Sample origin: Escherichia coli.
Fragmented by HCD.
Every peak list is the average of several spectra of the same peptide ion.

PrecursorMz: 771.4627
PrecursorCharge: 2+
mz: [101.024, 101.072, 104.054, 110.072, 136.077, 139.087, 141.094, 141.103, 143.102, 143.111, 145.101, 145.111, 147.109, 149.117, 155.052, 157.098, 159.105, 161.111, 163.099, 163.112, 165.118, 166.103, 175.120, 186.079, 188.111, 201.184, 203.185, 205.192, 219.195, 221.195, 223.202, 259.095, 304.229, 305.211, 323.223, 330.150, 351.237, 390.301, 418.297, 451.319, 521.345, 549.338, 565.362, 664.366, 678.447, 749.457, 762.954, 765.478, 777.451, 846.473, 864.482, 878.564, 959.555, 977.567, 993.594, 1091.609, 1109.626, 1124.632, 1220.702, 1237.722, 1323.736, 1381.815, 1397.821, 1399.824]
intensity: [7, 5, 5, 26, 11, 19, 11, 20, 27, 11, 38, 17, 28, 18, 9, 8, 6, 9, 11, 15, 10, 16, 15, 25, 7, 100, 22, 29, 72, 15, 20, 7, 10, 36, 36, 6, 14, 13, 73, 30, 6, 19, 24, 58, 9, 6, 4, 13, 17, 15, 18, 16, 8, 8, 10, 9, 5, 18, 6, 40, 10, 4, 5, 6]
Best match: [iTRAQ8plex]-LMDLSINK[iTRAQ8plex]
Confidence: almost certain
Formula: C54[13C]14H120N16[15N]2O19S; Monoisotopic mass: 1540.9108 Da; Intensity explained: 35%; Backbone bonds with an ion: 7 of 7
Explained peaks:
104.054 Imm-M
305.211 tag ion
390.301 a1
418.297 b1
451.319 y1
521.345 a2
549.338 b2
565.362 y2
664.366 b3
678.447 y3
749.457 a4
762.954 p-NH3++
765.478 y4
777.451 b4
846.473 b5-H2O
864.482 b5
878.564 y5
959.555 b6-H2O
977.567 b6
993.594 y6
1091.609 b7
1124.632 y7